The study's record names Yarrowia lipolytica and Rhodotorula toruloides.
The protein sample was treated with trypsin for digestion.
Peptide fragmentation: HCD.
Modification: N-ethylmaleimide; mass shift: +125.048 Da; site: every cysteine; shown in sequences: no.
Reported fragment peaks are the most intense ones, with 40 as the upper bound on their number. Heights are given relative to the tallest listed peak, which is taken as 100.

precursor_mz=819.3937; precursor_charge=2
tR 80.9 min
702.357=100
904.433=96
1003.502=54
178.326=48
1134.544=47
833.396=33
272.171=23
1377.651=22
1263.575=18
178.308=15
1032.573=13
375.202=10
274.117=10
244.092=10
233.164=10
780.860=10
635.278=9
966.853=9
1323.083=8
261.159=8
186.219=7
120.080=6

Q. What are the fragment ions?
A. 272.171 [y2+]; 702.357 [y6+]; 833.396 [y7+]; 904.433 [y8+]; 1003.502 [y9+]; 1134.544 [y10+]; 1263.575 [y11+]; 261.159 [b2+]; 375.202 [b3+]; 233.164 [a2+]; 244.092 [internal-NE]; 120.080 [imm F]

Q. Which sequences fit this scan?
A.
  LFNEMVAMPGFEPR - very strong, 99%